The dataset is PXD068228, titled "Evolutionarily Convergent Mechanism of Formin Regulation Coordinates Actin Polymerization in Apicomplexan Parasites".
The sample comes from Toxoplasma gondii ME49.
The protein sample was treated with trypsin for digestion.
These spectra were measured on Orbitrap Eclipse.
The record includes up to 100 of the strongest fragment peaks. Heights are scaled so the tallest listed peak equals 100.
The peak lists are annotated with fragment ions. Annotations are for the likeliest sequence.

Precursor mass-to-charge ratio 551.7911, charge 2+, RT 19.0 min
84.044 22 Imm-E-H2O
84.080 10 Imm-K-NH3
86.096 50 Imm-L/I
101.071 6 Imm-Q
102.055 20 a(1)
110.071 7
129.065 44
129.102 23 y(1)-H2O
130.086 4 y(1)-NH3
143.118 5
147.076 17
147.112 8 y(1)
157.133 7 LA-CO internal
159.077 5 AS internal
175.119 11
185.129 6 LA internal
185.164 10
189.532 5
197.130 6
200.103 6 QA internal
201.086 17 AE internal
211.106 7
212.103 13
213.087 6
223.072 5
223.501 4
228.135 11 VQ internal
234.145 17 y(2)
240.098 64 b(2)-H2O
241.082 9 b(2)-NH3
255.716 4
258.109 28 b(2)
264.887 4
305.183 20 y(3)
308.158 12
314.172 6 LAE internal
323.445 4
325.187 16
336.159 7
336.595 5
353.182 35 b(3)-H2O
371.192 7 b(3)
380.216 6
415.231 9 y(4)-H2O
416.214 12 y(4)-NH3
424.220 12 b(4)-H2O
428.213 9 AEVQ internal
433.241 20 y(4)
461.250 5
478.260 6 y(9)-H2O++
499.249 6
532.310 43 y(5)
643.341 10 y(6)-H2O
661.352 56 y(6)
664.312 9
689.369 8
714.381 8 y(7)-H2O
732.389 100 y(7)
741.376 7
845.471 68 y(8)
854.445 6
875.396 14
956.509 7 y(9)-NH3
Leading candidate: EQLAEVQASK
Confidence: 0.99
Mods: none
Molecular formula: C46H79N13O18
Precursor error: +0.9 ppm
Cleavages seen: 8 of 9
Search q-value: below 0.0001
Taxon: Toxoplasma gondii
Order not shown by the fragments: E1-Q2